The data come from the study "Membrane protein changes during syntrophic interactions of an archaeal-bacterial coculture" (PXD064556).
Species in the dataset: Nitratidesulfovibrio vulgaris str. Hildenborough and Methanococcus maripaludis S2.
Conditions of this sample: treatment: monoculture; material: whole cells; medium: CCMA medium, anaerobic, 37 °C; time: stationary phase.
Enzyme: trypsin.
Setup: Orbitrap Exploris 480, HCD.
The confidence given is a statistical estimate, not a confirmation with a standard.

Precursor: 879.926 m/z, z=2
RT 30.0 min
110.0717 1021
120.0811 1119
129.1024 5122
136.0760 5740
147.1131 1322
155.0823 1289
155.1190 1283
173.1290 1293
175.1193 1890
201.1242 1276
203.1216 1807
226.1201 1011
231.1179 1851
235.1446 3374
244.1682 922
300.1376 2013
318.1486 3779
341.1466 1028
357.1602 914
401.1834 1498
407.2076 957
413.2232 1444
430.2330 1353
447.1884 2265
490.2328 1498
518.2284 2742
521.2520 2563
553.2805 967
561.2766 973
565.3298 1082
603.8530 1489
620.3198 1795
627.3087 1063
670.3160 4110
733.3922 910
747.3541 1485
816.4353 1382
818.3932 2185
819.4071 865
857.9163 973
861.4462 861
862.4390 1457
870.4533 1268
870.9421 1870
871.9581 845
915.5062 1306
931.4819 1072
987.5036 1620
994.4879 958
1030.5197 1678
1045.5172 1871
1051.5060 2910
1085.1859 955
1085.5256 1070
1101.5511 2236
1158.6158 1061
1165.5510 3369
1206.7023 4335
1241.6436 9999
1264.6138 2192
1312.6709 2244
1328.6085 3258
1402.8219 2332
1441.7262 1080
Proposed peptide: VMSIYNGNM(ox)IVNMTR
Estimated confidence: 0.99
Explained intensity: 35%
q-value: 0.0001
Protein match: Elongation factor 2 (fusA, Q6LXI2)
Species: Methanococcus maripaludis
Observed mass: 1757.837 Da
Peaks accounted for:
110.0717 1021 ?
120.0811 1119 ?
129.1024 5122 ?
136.0760 5740 immonium Y
147.1131 1322 ?
155.0823 1289 ?
155.1190 1283 ?
173.1290 1293 ?
175.1193 1890 y1
201.1242 1276 ?
203.1216 1807 a2
226.1201 1011 ?
231.1179 1851 b2
235.1446 3374 ?
244.1682 922 ?
300.1376 2013 b3-H2O
318.1486 3779 b3
341.1466 1028 ?
357.1602 914 ?
401.1834 1498 ?
407.2076 957 y3
413.2232 1444 b4-H2O
430.2330 1353 ?
447.1884 2265 ?
490.2328 1498 ?
518.2284 2742 ?
521.2520 2563 y4
553.2805 967 ?
561.2766 973 ?
565.3298 1082 ?
603.8530 1489 ?
620.3198 1795 y5
627.3087 1063 ?
670.3160 4110 ?
733.3922 910 ?
747.3541 1485 b7-H2O
816.4353 1382 ?
818.3932 2185 ?
819.4071 865 ?
857.9163 973 ?
861.4462 861 ?
862.4390 1457 y7-H2O
870.4533 1268 ?
870.9421 1870 ?
871.9581 845 ?
915.5062 1306 ?
931.4819 1072 ?
987.5036 1620 y9-CH4SO
994.4879 958 y8
1030.5197 1678 ?
1045.5172 1871 ?
1051.5060 2910 y9
1085.1859 955 ?
1085.5256 1070 ?
1101.5511 2236 y10-CH4SO
1158.6158 1061 ?
1165.5510 3369 y10
1206.7023 4335 ?
1241.6436 9999 ?
1264.6138 2192 y11-CH4SO
1312.6709 2244 ?
1328.6085 3258 y11
1402.8219 2332 ?
1441.7262 1080 ?
Looks chimeric with: MPQPVPANANLAPLVAR, charge 2, m/z 879.99; its peaks: b3 357.16, b5 553.28, y12 1206.70, y14 1402.82